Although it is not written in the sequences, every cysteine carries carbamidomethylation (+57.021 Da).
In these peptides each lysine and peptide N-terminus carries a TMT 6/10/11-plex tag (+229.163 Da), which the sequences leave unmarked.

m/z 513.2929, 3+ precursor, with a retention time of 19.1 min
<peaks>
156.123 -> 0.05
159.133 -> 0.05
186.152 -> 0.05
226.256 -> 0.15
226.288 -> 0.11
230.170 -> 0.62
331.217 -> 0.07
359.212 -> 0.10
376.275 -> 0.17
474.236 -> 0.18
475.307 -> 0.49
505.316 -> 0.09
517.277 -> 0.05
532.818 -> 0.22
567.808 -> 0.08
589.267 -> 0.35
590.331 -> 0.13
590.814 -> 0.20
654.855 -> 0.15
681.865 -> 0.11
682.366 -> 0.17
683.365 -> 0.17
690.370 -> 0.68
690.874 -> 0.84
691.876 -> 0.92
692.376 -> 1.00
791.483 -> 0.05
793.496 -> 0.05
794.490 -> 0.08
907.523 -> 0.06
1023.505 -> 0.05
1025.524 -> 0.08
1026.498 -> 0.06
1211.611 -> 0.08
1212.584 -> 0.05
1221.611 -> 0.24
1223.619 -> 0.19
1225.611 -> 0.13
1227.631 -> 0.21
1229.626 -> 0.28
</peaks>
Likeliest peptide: EDDSKEK
Certainty: 0.99
Other contenders: none in contention
Error: -2.3 ppm
Bond coverage: 5 of 6
From protein: Elongation factor G, mitochondrial (GFM1, Q96RP9)
Species: Homo sapiens
Measured neutral mass: 1536.857 Da
Residues the ladder does not order: S4-K5
Annotation: intact tag 230.170 | a1 331.217 | b1 359.212 | y1 376.275 | b2 474.236 | y4 2+ 475.307 | y2 505.316 | b5 2+ 517.277 | y5 2+ 532.818 | b3 589.267 | y6 2+ 590.331

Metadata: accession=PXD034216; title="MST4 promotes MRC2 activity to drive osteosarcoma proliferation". The sample was sourced from Homo sapiens. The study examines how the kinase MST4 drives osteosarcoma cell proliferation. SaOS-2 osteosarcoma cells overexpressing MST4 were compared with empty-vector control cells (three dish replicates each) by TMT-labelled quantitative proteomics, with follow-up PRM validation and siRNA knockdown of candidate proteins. The sample: strain: SaOS-2; material: osteosarcoma cells; tmt mix: MST4 overexpression and empty vector control, three replicates each. Proteins were proteolysed with trypsin. Peptides were fragmented with HCD and the spectra were recorded on Orbitrap Fusion.